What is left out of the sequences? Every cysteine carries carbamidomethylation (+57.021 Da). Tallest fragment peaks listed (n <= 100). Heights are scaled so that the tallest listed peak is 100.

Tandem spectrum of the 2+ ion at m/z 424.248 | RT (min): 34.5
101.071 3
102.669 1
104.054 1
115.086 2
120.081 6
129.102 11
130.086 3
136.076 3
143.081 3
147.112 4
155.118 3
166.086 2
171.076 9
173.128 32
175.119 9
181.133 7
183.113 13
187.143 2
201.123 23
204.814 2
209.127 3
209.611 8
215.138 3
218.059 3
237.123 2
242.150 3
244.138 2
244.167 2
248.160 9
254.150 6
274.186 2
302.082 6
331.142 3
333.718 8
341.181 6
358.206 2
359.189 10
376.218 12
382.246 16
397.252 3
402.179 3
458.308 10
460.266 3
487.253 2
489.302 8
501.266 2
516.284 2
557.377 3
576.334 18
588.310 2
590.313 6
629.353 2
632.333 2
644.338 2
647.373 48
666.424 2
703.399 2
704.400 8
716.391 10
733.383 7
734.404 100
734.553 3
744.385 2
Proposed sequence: ISASLQTK
Certainty: confident
Other possibilities: none
Elemental formula: C36H66N10O13
Share of listed intensity explained: 65%
Bond coverage: 7 of 7
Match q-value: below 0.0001
Protein: histidine kinase (BSQ49_11680, A0A3Q8CL09)
Taxon: Liquorilactobacillus hordei
Observed mass: 846.481 Da
Order not shown by the fragments: none
Annotated peaks:
  147.11 y_1
  248.16 y_2
  376.22 y_3
  489.30 y_4
  576.33 y_5
  647.37 y_6
  734.40 y_7
  201.12 b_2
  359.19 b_4
  129.10 y_1-H2O
  130.09 y_1-NH3
  358.21 y_3-H2O
  716.39 y_7-H2O
  183.11 b_2-H2O
  254.15 b_3-H2O
  341.18 b_4-H2O
  173.13 a_2
  244.17 a_3
  242.15 int(LQ)
  101.07 imm Q

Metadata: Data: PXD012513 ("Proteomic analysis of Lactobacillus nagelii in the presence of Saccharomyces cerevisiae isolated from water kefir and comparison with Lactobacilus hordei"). Conditions of this sample: organism: Liquorilactobacillus hordei; strain: TMW 1.1822; material: whole culture cells; treatment: none (single culture); time: 10 hour; medium: water kefir medium. Enzyme: trypsin. Measured on Q Exactive HF (HCD).